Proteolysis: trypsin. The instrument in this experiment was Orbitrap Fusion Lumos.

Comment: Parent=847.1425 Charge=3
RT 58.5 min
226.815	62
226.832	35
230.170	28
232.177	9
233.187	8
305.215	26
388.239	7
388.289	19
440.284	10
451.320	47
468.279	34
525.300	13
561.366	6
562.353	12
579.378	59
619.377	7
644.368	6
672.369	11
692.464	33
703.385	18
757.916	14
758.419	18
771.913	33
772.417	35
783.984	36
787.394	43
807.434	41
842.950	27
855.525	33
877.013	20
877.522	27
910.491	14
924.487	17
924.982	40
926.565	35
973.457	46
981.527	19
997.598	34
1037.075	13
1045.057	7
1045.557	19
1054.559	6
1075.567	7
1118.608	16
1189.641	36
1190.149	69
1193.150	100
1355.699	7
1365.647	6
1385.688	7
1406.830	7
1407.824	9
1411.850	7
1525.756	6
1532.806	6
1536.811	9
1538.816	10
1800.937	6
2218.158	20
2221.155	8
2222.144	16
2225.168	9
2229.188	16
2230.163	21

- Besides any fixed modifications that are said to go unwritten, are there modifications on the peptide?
  Yes (a TMTpro tag on the N-terminus, a TMTpro tag on K7 and a TMTpro tag on K14).

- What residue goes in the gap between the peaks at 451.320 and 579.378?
  Measured gap 128.058 versus residue mass 128.059: a match to glutamine (Q).

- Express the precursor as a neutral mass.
  2538.406 Da, which is the difference m/z − 1.00728 multiplied by 3.

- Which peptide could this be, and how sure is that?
  (tmtpro)-YGFDADK(tmtpro)HAAYIQK(tmtpro)
Certainty: almost certain

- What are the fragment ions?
  305.215 whole tag; 440.284 a1; 451.320 y1; 468.279 b1; 525.300 b2; 561.366 y2-H2O; 562.353 y2-NH3; 579.378 y2; 619.377 internal ADK(tmtpro); 644.368 a3; 672.369 b3; 692.464 y3; 703.385 b7++; 771.913 b8++; 772.417 b8++ 13C; 783.984 y8++; 787.394 b4; 807.434 b9++; 842.950 b10++; 855.525 y4; 877.013 y10++; 877.522 y10++ 13C; 924.487 b11++; 926.565 y5; 973.457 b6; 997.598 y6; 1045.057 b13++

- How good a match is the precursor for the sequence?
  The error is +0.2 ppm relative to the theoretical m/z of 847.1424.